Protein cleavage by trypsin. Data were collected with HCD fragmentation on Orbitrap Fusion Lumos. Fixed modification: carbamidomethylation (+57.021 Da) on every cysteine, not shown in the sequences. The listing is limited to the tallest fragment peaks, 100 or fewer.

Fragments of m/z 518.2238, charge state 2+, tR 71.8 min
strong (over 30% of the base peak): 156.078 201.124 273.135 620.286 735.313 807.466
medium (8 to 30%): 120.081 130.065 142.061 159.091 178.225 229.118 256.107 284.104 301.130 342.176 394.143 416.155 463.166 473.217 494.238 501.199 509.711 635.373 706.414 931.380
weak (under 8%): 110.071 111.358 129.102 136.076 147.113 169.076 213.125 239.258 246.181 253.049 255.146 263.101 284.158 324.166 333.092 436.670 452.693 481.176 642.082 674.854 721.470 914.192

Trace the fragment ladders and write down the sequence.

The 2+ precursor ion, m/z 518.2238, has neutral mass 1034.433 Da.

For the y series, read from the C-terminus and start from water plus a proton (19.018):
y1 156.078: +137.060 = H
y2 255.146: +99.068 = V
y3 342.176: +87.030 = S
y4 473.217: +131.041 = M
y5 620.286: +147.069 = F
y6 735.313: +115.027 = D
Last y ion to whole peptide (MH+): 300.13 = a gap that could be H + Y, or N + W

b series (read from the N-terminus; start 1.007, a proton):
b2 301.130: +300.123 = a gap that could be H + Y, or N + W
b3 416.155: +115.025 = D

Sequence with mass gaps: (300.123 Da)DFMSVH.

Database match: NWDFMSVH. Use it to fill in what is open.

300.123 = NW (calculated 300.122)
Calculated mass 1034.428 Da; observed 1034.433 Da.

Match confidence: confident
Labelled peaks:
- imm. H, 110.071
- imm. F, 120.081
- y_1, 156.078
- imm. W, 159.091
- y_2, 255.146
- int(DF), 263.101
- a_2, 273.135
- b_2-17, 284.104
- b_2, 301.130
- y_3-18, 324.166
- y_3, 342.176
- int(DFM), 394.143
- b_3, 416.155
- y_4, 473.217
- int(DFMS), 481.176
- parent-17^2, 509.711
- y_5, 620.286
- y_6, 735.313